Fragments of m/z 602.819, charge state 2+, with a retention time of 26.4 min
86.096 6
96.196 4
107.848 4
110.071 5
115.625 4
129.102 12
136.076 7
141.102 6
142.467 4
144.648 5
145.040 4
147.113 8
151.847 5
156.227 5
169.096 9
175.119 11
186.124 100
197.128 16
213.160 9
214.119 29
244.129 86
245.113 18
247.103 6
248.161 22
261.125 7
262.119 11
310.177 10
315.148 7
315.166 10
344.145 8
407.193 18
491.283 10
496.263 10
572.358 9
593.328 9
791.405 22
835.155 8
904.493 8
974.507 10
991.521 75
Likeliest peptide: NVSINWKDTK
Confidence: almost certain, 99%
Molecular formula: C53H85N15O17
Calculated mass: 1203.6248 Da
Intensity explained: 65%
Bonds covered: 6 of 9
Stretches of unproven order: N1-V2, N5-W6, K7-D8
Identified fragments: {"86.10": "imm L/I", "129.10": "y1-18", "147.11": "y1", "186.12": "a2", "214.12": "b2", "244.13": "internal-KD", "248.16": "y2", "315.17": "internal-SIN", "491.28": "y4", "496.26": "y8(2+)", "791.41": "y6", "904.49": "y7", "991.52": "y8"}

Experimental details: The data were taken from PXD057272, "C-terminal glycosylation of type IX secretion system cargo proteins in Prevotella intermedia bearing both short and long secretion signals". Sample species: Prevotella intermedia ATCC 25611 = DSM 20706. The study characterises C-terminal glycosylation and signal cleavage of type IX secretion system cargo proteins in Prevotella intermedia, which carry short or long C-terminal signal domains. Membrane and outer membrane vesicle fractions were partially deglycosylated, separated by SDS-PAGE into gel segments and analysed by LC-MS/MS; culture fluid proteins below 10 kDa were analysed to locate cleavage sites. Conditions of this sample: strain: ATCC 25611; medium: brain-heart infusion and tryptic soy broth with hemin, vitamin K and cysteine; time: 24 h growth. Protease for the digest: trypsin. Measured on Orbitrap Fusion Lumos.